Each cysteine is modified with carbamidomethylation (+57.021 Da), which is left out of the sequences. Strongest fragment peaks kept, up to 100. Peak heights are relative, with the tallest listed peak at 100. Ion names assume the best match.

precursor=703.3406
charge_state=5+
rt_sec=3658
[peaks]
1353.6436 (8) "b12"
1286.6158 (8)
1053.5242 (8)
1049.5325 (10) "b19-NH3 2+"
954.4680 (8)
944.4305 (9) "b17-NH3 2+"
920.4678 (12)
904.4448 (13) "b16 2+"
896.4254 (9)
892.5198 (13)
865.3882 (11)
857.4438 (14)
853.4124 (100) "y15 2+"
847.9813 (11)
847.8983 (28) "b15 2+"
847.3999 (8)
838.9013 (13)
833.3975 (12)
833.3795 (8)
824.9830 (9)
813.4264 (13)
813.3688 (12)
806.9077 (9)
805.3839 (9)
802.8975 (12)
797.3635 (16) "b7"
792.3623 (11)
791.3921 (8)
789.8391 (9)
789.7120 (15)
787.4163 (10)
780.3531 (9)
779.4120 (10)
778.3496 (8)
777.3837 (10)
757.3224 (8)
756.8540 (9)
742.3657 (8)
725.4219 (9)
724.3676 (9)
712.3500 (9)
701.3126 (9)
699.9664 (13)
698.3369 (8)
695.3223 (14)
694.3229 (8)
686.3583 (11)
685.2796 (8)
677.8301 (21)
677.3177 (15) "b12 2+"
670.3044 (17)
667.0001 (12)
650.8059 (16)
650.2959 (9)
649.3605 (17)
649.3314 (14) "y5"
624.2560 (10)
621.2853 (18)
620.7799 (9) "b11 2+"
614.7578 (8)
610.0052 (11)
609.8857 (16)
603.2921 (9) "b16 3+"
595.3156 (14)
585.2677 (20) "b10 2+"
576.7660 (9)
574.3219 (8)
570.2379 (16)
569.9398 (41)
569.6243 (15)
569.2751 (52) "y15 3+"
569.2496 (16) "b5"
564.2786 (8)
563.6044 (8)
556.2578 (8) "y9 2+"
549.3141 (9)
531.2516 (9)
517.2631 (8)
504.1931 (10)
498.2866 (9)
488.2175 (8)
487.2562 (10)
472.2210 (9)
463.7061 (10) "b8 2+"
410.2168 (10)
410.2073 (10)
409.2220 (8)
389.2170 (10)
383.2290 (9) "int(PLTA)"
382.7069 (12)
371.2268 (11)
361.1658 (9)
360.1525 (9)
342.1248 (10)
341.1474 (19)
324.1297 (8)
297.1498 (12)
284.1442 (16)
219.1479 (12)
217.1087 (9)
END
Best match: SHCIAEVEKDAIPEN[Deamidated]LPPLTADFAEDKDVCK (0.65); else SHCIAEVEKDAIPENLPPLTADFAEDKDVCK isolated at M+1 (0.15)
Measured neutral mass: 3511.667 Da

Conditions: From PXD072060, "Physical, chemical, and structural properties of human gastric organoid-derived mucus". Organisms in this study: Homo sapiens and Sus scrofa domesticus. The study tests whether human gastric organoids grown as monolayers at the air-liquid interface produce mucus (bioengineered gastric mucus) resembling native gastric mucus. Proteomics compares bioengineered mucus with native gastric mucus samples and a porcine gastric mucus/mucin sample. Sample conditions: material: bioengineered gastric mucus (organoid air-liquid interface monolayer); strain: gastric organoid. Proteolysis: trypsin. Source instrument: Bruker Daltonics timsTOF series.